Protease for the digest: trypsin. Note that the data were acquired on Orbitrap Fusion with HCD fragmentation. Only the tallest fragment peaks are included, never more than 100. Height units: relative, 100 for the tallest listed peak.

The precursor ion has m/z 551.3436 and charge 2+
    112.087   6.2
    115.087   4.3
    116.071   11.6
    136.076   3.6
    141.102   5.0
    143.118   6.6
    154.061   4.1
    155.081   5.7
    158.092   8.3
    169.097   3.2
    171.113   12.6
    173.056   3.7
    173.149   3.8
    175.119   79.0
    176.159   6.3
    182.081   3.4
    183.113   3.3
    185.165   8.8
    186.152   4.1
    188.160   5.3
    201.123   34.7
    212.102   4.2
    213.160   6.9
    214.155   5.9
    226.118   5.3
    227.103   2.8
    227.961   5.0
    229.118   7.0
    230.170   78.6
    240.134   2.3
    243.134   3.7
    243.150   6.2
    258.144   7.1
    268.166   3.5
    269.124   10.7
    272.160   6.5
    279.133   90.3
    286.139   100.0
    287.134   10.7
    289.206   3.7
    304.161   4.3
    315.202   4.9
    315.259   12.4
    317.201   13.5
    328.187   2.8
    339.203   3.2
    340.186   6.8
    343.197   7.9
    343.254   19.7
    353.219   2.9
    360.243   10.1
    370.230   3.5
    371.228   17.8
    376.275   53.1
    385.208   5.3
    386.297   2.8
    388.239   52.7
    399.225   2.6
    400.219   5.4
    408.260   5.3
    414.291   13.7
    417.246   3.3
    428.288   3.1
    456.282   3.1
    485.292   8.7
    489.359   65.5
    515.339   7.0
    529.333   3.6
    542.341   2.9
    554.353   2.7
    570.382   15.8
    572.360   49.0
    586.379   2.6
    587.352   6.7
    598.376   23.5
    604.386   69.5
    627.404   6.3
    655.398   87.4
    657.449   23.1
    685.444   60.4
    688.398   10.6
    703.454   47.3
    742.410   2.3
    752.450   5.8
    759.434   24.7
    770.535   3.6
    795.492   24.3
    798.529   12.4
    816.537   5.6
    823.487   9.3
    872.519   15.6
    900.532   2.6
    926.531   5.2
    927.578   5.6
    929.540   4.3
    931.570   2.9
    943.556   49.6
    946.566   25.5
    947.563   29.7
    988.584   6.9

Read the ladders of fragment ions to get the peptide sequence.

Since the precursor at m/z 551.3436 has charge 2+, its neutral mass is 1100.673 Da.

y series from the C-terminal end, starting value H2O + H+ (19.018):
y1 175.119: +156.101 = R
y2 304.161: +129.042 = E
y3 417.246: +113.085 = L/I
y5 587.352: +170.106 = a gap that may be A + V, or G + L/I (this step gives no order)
y6 688.398: +101.046 = T
y7 759.434: +71.036 = A
From the last y ion up to MH+: 342.25 = L/I with the terminal +229.16

b series (read from the N-terminus; start 1.007, a proton):
b1 343.254: +342.247 = L/I with the terminal +229.16
b2 414.291: +71.037 = A
b3 515.339: +101.048 = T
b4 572.360: +57.021 = G
b5 685.444: +113.084 = L/I
b6 798.529: +113.085 = L/I
b7 927.578: +129.049 = E
Spacing between the final b ion and MH+ minus water: 156.09 = R

The sequence assigned to this spectrum is [+229.1629]-LATGLIER, and its computed mass is 1100.676 Da. The ladders do not distinguish L from I.

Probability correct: 0.99
Marked peaks: y1 = 175.12 | y2 = 304.16 | y3 = 417.25 | y5 = 587.35 | y6 = 688.40 | y7 = 759.43 | b1 = 343.25 | b2 = 414.29 | b3 = 515.34 | b4 = 572.36 | b5 = 685.44 | b6 = 798.53 | b7 = 927.58 | y1-NH3 = 158.09 | y2-NH3 = 287.13 | y3-NH3 = 400.22 | y7-NH3 = 742.41 | b4-H2O = 554.35 | a1 = 315.26 | a2 = 386.30 | a5 = 657.45 | a6 = 770.54 | p-H2O++ = 542.34 | int. TGL = 272.16 | int. ATGL = 343.20 | imm(R-NH3) = 112.09 | cleaved tag = 230.17